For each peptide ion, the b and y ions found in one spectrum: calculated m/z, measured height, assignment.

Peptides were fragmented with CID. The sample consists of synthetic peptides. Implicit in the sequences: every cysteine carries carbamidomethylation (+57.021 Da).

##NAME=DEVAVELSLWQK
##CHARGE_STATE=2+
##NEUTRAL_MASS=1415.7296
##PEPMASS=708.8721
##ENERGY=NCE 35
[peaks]
productMz=245.077 y=14 annotation=b(2)
productMz=275.171 y=8 annotation=y(2)
productMz=344.145 y=24 annotation=b(3)
productMz=415.182 y=33 annotation=b(4)
productMz=452.250 y=1 annotation=y(7)++
productMz=461.251 y=80 annotation=y(3)
productMz=501.785 y=1 annotation=y(8)++
productMz=514.251 y=41 annotation=b(5)
productMz=574.335 y=74 annotation=y(4)
productMz=586.837 y=13 annotation=y(10)++
productMz=643.293 y=35 annotation=b(6)
productMz=651.359 y=1 annotation=y(11)++
productMz=661.367 y=80 annotation=y(5)
productMz=756.377 y=64 annotation=b(7)
productMz=774.451 y=40 annotation=y(6)
productMz=843.409 y=60 annotation=b(8)
productMz=903.493 y=100 annotation=y(7)
productMz=956.494 y=28 annotation=b(9)
productMz=1002.562 y=39 annotation=y(8)
productMz=1073.599 y=36 annotation=y(9)
productMz=1142.573 y=33 annotation=b(10)
productMz=1172.667 y=8 annotation=y(10)
productMz=1270.631 y=24 annotation=b(11)

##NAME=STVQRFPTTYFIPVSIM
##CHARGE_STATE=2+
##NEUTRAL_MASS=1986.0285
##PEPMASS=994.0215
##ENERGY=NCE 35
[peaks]
productMz=288.155 y=1 annotation=b(3)
productMz=350.174 y=1 annotation=y(3)
productMz=416.214 y=1 annotation=b(4)
productMz=449.243 y=1 annotation=y(4)
productMz=459.246 y=1 annotation=b(8)++
productMz=546.296 y=56 annotation=y(5)
productMz=572.315 y=4 annotation=b(5)
productMz=591.301 y=1 annotation=b(10)++
productMz=659.380 y=6 annotation=y(6)
productMz=664.835 y=4 annotation=b(11)++
productMz=719.383 y=8 annotation=b(6)
productMz=721.377 y=10 annotation=b(12)++
productMz=769.904 y=4 annotation=b(13)++
productMz=786.418 y=1 annotation=y(13)++
productMz=806.448 y=5 annotation=y(7)
productMz=816.436 y=1 annotation=b(7)
productMz=819.438 y=10 annotation=b(14)++
productMz=850.447 y=2 annotation=y(14)++
productMz=862.954 y=13 annotation=b(15)++
productMz=899.982 y=1 annotation=y(15)++
productMz=917.484 y=2 annotation=b(8)
productMz=919.496 y=11 annotation=b(16)++
productMz=950.505 y=1 annotation=y(16)++
productMz=969.511 y=3 annotation=y(8)
productMz=1018.532 y=5 annotation=b(9)
productMz=1070.559 y=1 annotation=y(9)
productMz=1171.607 y=1 annotation=y(10)
productMz=1181.595 y=10 annotation=b(10)
productMz=1268.660 y=5 annotation=y(11)
productMz=1328.663 y=9 annotation=b(11)
productMz=1415.728 y=2 annotation=y(12)
productMz=1441.747 y=100 annotation=b(12)
productMz=1538.800 y=1 annotation=b(13)
productMz=1571.829 y=1 annotation=y(13)
productMz=1637.869 y=2 annotation=b(14)
productMz=1699.888 y=1 annotation=y(14)
productMz=1724.901 y=1 annotation=b(15)
productMz=1798.956 y=1 annotation=y(15)

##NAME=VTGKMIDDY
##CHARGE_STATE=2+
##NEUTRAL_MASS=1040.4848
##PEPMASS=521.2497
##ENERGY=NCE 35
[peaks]
productMz=182.081 y=23 annotation=y(1)
productMz=193.624 y=1 annotation=b(4)++
productMz=201.123 y=25 annotation=b(2)
productMz=258.145 y=1 annotation=b(3)
productMz=297.108 y=16 annotation=y(2)
productMz=373.199 y=1 annotation=b(7)++
productMz=386.240 y=4 annotation=b(4)
productMz=392.681 y=1 annotation=y(6)++
productMz=412.135 y=16 annotation=y(3)
productMz=430.713 y=17 annotation=b(8)++
productMz=471.715 y=7 annotation=y(8)++
productMz=517.280 y=1 annotation=b(5)
productMz=630.364 y=36 annotation=b(6)
productMz=656.260 y=5 annotation=y(5)
productMz=745.391 y=22 annotation=b(7)
productMz=784.355 y=2 annotation=y(6)
productMz=841.376 y=100 annotation=y(7)
productMz=860.418 y=42 annotation=b(8)
productMz=942.424 y=21 annotation=y(8)

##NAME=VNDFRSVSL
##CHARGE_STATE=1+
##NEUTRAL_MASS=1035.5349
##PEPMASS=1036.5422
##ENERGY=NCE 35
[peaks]
productMz=318.202 y=1 annotation=y(3)
productMz=329.146 y=1 annotation=b(3)
productMz=405.234 y=1 annotation=y(4)
productMz=476.214 y=1 annotation=b(4)
productMz=561.336 y=1 annotation=y(5)
productMz=632.315 y=4 annotation=b(5)
productMz=708.404 y=100 annotation=y(6)
productMz=719.347 y=2 annotation=b(6)
productMz=818.416 y=3 annotation=b(7)
productMz=823.431 y=3 annotation=y(7)
productMz=905.448 y=3 annotation=b(8)
productMz=937.474 y=1 annotation=y(8)

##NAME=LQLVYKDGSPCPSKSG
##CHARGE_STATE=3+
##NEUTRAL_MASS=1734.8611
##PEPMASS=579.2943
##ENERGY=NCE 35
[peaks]
productMz=163.071 y=1 annotation=y(2)
productMz=238.129 y=1 annotation=y(5)++
productMz=242.150 y=13 annotation=b(2)
productMz=291.166 y=1 annotation=y(3)
productMz=318.145 y=1 annotation=y(6)++
productMz=355.234 y=7 annotation=b(3)
productMz=366.671 y=22 annotation=y(7)++
productMz=373.234 y=1 annotation=b(6)++
productMz=378.198 y=1 annotation=y(4)
productMz=410.187 y=1 annotation=y(8)++
productMz=430.747 y=1 annotation=b(7)++
productMz=438.698 y=1 annotation=y(9)++
productMz=454.302 y=3 annotation=b(4)
productMz=459.258 y=1 annotation=b(8)++
productMz=475.251 y=9 annotation=y(5)
productMz=496.211 y=1 annotation=y(10)++
productMz=502.774 y=2 annotation=b(9)++
productMz=551.301 y=4 annotation=b(10)++
productMz=560.259 y=5 annotation=y(11)++
productMz=617.366 y=2 annotation=b(5)
productMz=631.316 y=4 annotation=b(11)++
productMz=635.282 y=2 annotation=y(6)
productMz=641.790 y=11 annotation=y(12)++
productMz=679.842 y=1 annotation=b(12)++
productMz=691.324 y=29 annotation=y(13)++
productMz=723.358 y=1 annotation=b(13)++
productMz=732.334 y=5 annotation=y(7)
productMz=745.461 y=1 annotation=b(6)
productMz=747.867 y=100 annotation=y(14)++
productMz=787.406 y=2 annotation=b(14)++
productMz=811.896 y=2 annotation=y(15)++
productMz=819.367 y=1 annotation=y(8)
productMz=830.922 y=1 annotation=b(15)++
productMz=860.488 y=1 annotation=b(7)
productMz=876.388 y=1 annotation=y(9)
productMz=917.509 y=1 annotation=b(8)
productMz=991.415 y=1 annotation=y(10)
productMz=1004.541 y=7 annotation=b(9)
productMz=1101.594 y=1 annotation=b(10)
productMz=1119.510 y=1 annotation=y(11)
productMz=1261.625 y=1 annotation=b(11)
productMz=1282.573 y=1 annotation=y(12)

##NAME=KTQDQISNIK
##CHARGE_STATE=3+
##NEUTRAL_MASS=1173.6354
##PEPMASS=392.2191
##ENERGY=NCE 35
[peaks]
productMz=147.113 y=5 annotation=y(1)
productMz=179.608 y=1 annotation=b(3)++
productMz=230.150 y=4 annotation=b(2)
productMz=231.140 y=5 annotation=y(4)++
productMz=237.121 y=2 annotation=b(4)++
productMz=260.197 y=11 annotation=y(2)
productMz=287.682 y=15 annotation=y(5)++
productMz=301.151 y=36 annotation=b(5)++
productMz=351.711 y=7 annotation=y(6)++
productMz=357.693 y=30 annotation=b(6)++
productMz=358.208 y=15 annotation=b(3)
productMz=374.240 y=28 annotation=y(3)
productMz=401.209 y=3 annotation=b(7)++
productMz=409.224 y=9 annotation=y(7)++
productMz=458.230 y=8 annotation=b(8)++
productMz=461.272 y=100 annotation=y(4)
productMz=473.235 y=23 annotation=b(4)
productMz=473.254 y=23 annotation=y(8)++
productMz=514.772 y=12 annotation=b(9)++
productMz=523.777 y=16 annotation=y(9)++
productMz=574.356 y=34 annotation=y(5)
productMz=601.294 y=33 annotation=b(5)
productMz=702.414 y=1 annotation=y(6)
productMz=714.378 y=2 annotation=b(6)
productMz=801.410 y=1 annotation=b(7)
productMz=817.441 y=1 annotation=y(7)
productMz=915.453 y=1 annotation=b(8)